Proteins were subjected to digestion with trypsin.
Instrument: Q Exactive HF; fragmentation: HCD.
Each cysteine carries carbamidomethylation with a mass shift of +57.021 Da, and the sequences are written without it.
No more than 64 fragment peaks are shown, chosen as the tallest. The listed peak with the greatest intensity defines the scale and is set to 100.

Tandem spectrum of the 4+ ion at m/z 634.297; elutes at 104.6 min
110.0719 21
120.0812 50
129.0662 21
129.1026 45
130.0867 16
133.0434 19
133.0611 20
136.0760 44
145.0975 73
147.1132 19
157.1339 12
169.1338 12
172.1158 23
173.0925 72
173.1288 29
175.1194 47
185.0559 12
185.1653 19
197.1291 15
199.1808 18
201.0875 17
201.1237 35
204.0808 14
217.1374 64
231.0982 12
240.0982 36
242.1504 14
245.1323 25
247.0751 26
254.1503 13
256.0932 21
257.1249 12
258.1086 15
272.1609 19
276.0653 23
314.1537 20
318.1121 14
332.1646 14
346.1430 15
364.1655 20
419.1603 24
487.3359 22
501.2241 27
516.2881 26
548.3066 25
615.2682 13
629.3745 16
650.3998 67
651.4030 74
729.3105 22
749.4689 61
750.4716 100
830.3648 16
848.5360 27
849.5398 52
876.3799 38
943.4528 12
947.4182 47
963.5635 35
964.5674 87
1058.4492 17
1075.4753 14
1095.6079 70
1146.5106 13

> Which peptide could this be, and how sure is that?
#1 MLSLAEQQLVDCAQAFNNHGCK: 99%

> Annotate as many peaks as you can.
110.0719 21 immonium H
120.0812 50 immonium F
129.0662 21 ?
129.1026 45 y1-H2O
130.0867 16 y1-NH3
133.0434 19 immonium C(cam)
133.0611 20 ?
136.0760 44 ?
145.0975 73 ?
147.1132 19 y1
157.1339 12 ?
169.1338 12 ?
172.1158 23 ?
173.0925 72 ?
173.1288 29 ?
175.1194 47 ?
185.0559 12 ?
185.1653 19 ?
197.1291 15 ?
199.1808 18 ?
201.0875 17 ?
201.1237 35 ?
204.0808 14 ?
217.1374 64 a2
231.0982 12 ?
240.0982 36 ?
242.1504 14 ?
245.1323 25 b2
247.0751 26 ?
254.1503 13 SLA-H2O internal
256.0932 21 ?
257.1249 12 ?
258.1086 15 ?
272.1609 19 SLA internal
276.0653 23 ?
314.1537 20 b3-H2O
318.1121 14 ?
332.1646 14 b3
346.1430 15 ?
364.1655 20 y3
419.1603 24 ?
487.3359 22 ?
501.2241 27 y4
516.2881 26 b5
548.3066 25 ?
615.2682 13 y5
629.3745 16 ?
650.3998 67 ?
651.4030 74 ?
729.3105 22 y6
749.4689 61 ?
750.4716 100 ?
830.3648 16 ?
848.5360 27 ?
849.5398 52 ?
876.3799 38 y7
943.4528 12 ?
947.4182 47 y8
963.5635 35 ?
964.5674 87 ?
1058.4492 17 y9-NH3
1075.4753 14 y9
1095.6079 70 ?
1146.5106 13 y10

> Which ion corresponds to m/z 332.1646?
m/z 332.1646 is labelled b3, which refers to the first 3 residues (MLS), charge 1+.

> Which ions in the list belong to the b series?
b2, b3 and b5.

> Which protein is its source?
Pro-cathepsin H (Ctsh, P49935), residues 159 to 180.